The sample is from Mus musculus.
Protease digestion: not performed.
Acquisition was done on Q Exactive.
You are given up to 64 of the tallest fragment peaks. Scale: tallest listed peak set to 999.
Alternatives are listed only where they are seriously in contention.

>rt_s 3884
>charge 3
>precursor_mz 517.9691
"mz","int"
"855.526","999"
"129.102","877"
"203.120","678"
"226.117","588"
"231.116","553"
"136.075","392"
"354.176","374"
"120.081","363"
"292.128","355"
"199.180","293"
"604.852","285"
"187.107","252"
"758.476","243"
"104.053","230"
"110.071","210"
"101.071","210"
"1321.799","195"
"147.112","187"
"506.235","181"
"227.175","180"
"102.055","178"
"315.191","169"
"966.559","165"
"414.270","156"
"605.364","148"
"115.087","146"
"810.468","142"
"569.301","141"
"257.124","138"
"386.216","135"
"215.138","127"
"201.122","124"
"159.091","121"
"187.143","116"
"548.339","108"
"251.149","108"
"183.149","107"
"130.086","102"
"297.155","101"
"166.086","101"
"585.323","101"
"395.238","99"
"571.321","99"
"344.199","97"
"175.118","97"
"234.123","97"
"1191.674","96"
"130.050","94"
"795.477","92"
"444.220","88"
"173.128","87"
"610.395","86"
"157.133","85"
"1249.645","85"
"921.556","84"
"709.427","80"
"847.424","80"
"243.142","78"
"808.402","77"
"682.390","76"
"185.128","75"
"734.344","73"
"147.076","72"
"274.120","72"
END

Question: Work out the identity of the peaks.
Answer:
101.07 imm Q
104.05 imm M
129.10 y1-H2O
130.09 y1-NH3
147.11 y1
203.12 a2
231.12 b2
344.20 b3
354.18 internal PQQ
548.34 y5
604.85 y11++
758.48 y7
855.53 y8
966.56 y9-NH3
1191.67 y11-NH3

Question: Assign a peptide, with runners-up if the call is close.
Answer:
1. MVIPQQPPLTATKK - 0.99

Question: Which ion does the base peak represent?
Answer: Peak m/z 855.526 -> y8: the last 8 residues (PPLTATKK), charge 1+.